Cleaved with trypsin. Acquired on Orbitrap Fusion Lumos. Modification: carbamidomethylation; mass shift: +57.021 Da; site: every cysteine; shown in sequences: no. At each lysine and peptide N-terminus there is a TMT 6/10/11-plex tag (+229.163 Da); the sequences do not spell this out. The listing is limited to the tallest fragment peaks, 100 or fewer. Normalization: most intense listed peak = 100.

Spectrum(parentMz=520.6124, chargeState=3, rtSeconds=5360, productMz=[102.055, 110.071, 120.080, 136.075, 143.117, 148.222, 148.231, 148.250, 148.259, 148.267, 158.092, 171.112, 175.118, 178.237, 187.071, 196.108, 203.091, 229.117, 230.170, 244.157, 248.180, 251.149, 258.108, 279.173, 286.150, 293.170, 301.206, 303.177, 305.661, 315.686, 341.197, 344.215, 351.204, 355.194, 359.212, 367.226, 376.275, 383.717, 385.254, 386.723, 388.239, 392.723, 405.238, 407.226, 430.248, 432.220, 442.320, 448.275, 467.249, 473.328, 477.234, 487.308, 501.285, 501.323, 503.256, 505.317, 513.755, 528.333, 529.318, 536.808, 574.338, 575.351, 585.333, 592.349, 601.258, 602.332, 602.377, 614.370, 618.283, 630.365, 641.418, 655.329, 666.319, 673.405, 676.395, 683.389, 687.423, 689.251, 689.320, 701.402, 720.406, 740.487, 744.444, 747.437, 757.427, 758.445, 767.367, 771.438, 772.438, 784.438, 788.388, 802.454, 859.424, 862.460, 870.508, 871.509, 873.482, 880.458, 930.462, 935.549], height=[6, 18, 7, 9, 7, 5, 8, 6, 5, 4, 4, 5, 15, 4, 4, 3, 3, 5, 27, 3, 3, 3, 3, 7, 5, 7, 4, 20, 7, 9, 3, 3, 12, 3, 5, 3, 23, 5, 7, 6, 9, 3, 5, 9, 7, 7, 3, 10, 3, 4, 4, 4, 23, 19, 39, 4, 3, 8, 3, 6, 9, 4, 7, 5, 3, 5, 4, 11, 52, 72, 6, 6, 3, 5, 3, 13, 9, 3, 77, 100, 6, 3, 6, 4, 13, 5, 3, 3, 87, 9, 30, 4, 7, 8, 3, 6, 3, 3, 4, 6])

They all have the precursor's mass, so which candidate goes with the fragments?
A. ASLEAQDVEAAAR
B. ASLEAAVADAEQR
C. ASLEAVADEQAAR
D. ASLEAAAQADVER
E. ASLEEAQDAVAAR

Choose B, ASLEAAVADAEQR. Tally of matched b and y ions: 8 for A, 16 for B, 10 for C, 10 for D and 9 for E.

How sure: confident
Assigned peaks: 102.055 is imm E | 143.117 is int. AV-28 | 158.092 is y1-17 | 171.112 is int. AV | 175.118 is y1 | 187.071 is int. AD | 230.170 is tag ion | 258.108 is int. EQ | 286.150 is y2-17 | 301.206 is b1 | 303.177 is y2 | 388.239 is b2 | 432.220 is y3 | 473.328 is a3 | 501.323 is b3 | 503.256 is y4 | 601.258 is y5-17 | 618.283 is y5 | 630.365 is b4 | 673.405 is a5 | 683.389 is b5-18 | 689.320 is y6 | 701.402 is b5 | 744.444 is a6 | 772.438 is b6 | 788.388 is y7 | 859.424 is y8 | 871.509 is b7 | 930.462 is y9